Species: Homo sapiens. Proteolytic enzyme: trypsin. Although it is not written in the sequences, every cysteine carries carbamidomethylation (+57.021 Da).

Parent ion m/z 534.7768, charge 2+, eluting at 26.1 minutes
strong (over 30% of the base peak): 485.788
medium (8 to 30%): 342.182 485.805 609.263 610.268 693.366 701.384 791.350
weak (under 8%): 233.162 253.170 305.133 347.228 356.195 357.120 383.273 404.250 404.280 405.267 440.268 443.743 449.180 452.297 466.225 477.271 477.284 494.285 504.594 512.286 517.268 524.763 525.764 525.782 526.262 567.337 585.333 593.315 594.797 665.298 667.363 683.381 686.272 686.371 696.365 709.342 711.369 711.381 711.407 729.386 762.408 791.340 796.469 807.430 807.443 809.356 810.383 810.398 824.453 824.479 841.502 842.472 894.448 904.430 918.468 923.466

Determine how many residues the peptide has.
Peptide length = 9 residues.

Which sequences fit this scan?
IRLS(ph)DGSLK (high)

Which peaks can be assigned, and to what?
prec-H3PO4^2 485.788; y7-H3PO4 701.384; b7-H3PO4 711.381; b4-H3PO4 452.297; b8-H2O 904.430; b5 665.298; y4 404.250; b8-H3PO4 824.453; prec-NH3^2 526.262; prec-H2O^2 525.764; b3 383.273; b7-H3PO4^2 356.195; y6 686.272; b7 809.356; b7-H2O 791.340; y3 347.228

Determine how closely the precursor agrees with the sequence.
The expected m/z is 534.7761, making the error +1.3 ppm.